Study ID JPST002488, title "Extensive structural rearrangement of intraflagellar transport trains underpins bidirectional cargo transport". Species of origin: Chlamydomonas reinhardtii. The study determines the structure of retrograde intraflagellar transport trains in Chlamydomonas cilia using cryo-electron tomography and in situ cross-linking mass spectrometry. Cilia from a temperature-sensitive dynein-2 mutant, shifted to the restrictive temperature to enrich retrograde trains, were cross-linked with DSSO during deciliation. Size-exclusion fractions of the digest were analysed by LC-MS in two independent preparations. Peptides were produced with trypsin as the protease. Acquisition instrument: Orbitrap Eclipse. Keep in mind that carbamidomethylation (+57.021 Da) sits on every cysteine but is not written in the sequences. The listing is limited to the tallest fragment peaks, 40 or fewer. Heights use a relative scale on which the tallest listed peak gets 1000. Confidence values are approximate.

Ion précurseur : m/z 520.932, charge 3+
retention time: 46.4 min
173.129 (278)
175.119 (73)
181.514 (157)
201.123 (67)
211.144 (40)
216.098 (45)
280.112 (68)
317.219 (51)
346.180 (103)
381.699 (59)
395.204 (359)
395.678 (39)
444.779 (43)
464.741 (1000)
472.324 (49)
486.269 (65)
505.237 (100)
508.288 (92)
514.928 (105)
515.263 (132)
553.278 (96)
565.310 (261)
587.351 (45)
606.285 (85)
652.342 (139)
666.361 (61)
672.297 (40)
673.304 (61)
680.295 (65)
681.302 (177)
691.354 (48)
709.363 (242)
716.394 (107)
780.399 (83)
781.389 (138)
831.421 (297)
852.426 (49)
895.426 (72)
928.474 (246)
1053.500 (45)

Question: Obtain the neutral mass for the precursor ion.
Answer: By the relation M = (m/z − 1.00728) × 3, M is 1559.774 Da.

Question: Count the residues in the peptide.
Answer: The peptide has 14 residues.

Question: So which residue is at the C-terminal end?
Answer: Arginine (R).

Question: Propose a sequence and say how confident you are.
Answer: {"NKFYLDAGSGIGYR": 0.99}

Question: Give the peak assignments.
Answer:
- y1, 175.119
- y3, 395.204
- y4, 508.288
- y5, 565.310
- y6, 652.342
- y7, 709.363
- y8, 780.399
- y9, 895.426
- b4, 553.278
- b5, 666.361
- b6, 781.389
- b7, 852.426
- b10, 1053.500
- y7-H2O, 691.354
- y7-H2O²⁺, 346.180
- y8-H2O²⁺, 381.699
- precursor-H2O³⁺, 514.928
- internal AGS, 216.098
- precursor-H2O³⁺+i, 515.263

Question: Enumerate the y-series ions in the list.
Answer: y1, y3, y4, y5, y6, y7, y8 and y9.

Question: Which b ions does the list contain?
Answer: b4, b5, b6, b7 and b10.